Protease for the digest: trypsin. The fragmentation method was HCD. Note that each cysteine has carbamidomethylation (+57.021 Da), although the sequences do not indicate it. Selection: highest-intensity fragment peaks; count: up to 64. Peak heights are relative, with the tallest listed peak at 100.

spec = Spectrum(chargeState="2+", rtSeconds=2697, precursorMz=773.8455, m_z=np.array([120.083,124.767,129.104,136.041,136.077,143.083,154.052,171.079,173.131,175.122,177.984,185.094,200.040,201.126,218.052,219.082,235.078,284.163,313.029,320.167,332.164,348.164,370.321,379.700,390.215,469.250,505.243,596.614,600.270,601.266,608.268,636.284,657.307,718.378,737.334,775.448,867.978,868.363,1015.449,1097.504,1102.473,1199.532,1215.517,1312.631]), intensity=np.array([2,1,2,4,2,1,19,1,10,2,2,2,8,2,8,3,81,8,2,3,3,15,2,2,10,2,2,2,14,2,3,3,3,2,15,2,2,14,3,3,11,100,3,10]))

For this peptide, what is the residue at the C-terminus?
Residue: arginine (R).

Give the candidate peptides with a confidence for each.
SM[+15.9949]IPSFMTMDQSR
ID confidence: 99%

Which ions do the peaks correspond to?
Imm-F = 120.083; b2-CH4SO = 171.079; y1 = 175.122; internal PS = 185.094; b2 = 235.078; b3-CH4SO = 284.163; a3 = 320.167; internal PSF = 332.164; b3 = 348.164; y3 = 390.215; y4 = 505.243; y10²⁺ = 600.270; y5 = 636.284; y6 = 737.334; y8 = 1015.449; y9 = 1102.473; y10 = 1199.532; y11 = 1312.631

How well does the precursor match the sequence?
Error in ppm: +9.0 (calculated m/z 773.8386).

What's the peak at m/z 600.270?
The annotation at m/z 600.270 is y10²⁺, which stands for the last 10 residues (PSFMTMDQSR), charge 2+.

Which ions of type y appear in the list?
y1, y3, y4, y5, y6, y8, y9, y10 and y11.